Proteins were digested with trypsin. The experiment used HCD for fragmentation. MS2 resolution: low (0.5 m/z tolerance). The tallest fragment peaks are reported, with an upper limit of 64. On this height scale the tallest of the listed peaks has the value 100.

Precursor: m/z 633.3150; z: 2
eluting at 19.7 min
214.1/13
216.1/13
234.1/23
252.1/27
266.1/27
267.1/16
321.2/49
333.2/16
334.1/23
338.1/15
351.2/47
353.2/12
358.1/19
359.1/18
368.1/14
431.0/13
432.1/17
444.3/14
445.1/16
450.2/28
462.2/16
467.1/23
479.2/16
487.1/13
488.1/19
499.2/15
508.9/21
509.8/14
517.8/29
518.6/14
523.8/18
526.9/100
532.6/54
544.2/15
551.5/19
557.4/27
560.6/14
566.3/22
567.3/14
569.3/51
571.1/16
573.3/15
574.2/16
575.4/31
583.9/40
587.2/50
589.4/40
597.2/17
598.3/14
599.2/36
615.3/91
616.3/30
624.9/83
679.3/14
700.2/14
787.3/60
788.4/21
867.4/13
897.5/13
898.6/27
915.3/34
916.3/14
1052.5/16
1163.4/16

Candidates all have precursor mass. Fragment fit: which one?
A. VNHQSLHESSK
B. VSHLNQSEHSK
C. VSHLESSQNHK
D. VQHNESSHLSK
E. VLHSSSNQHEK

A, namely VNHQSLHESSK.

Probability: 99%
Annotation: b2 = 214.1; y2-H2O = 216.1; y2 = 234.1; y3 = 321.2; b3-H2O = 333.2; b3-NH3 = 334.1; b3 = 351.2; y4-H2O = 432.1; y4 = 450.2; b4-NH3 = 462.2; b4 = 479.2; y9^2 = 526.9; b5 = 566.3; y10^2 = 583.9; y5 = 587.2; b6 = 679.3; y6 = 700.2; y7 = 787.3; y7+i = 788.4; y8 = 915.3; y8+i = 916.3; y9 = 1052.5